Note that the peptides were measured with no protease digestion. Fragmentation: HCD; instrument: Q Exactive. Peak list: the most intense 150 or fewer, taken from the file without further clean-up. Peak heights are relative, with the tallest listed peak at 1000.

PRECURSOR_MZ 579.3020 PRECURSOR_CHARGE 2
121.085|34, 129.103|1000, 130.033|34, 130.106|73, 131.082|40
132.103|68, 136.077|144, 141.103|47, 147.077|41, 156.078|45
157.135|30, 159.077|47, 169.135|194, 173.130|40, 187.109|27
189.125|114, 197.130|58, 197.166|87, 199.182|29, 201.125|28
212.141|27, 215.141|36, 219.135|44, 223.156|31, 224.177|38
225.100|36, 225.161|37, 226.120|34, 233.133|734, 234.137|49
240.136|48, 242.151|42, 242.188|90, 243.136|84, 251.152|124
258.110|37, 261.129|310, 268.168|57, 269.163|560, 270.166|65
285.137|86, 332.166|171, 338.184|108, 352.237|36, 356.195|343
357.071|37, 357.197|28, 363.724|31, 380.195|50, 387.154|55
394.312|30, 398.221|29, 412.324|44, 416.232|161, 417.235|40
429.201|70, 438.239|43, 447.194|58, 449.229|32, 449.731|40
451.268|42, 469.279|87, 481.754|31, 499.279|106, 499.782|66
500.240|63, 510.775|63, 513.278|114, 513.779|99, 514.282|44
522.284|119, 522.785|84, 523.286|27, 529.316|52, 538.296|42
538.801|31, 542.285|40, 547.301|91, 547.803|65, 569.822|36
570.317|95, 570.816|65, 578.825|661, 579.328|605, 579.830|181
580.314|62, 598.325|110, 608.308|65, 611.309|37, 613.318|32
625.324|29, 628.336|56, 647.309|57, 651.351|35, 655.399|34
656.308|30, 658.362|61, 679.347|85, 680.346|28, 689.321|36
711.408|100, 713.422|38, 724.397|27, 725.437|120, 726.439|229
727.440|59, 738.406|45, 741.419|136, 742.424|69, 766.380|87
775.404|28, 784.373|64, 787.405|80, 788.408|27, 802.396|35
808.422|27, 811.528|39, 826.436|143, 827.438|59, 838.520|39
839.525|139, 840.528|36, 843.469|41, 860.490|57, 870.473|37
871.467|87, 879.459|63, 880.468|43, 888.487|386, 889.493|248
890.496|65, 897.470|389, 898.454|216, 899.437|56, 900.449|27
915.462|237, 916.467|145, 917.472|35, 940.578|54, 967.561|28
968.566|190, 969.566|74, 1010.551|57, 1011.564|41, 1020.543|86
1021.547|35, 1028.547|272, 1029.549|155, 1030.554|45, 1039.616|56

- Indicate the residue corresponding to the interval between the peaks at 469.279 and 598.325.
  The interval measures 129.046 and matches glutamate (E), residue mass 129.043.

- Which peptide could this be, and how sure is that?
  M(ox)LADIEIHSI
Match probability: 0.99

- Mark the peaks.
  132.103  y1
197.130  b2-64
201.125  y2-18
219.135  y2
233.133  a2
234.137  a2 M+1
261.129  b2
268.168  b3-64
332.166  b3
338.184  y3-18
356.195  y3
357.197  y3 M+1
380.195  int EIH
429.201  int ADIE
447.194  b4
451.268  y4-18
469.279  y4
547.301  precursor-64^2
547.803  precursor-64^2 M+1
598.325  y5
625.324  b6-64
689.321  b6
711.408  y6
738.406  b7-64
808.422  y7-18
826.436  y7
827.438  y7 M+1
879.459  y8-18
880.468  y8-18 M+1
897.470  y8
1010.551  y9

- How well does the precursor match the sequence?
  Referenced to the computed m/z of 579.2972, the error is +8.3 ppm.

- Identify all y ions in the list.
  y1, y2, y3, y4, y5, y6, y7, y8 and y9.

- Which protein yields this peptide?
  Phosphorylase b kinase regulatory subunit alpha, skeletal muscle isoform (PHKA1, P46020), residues 1136 to 1145.

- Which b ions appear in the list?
  b2, b3, b4 and b6.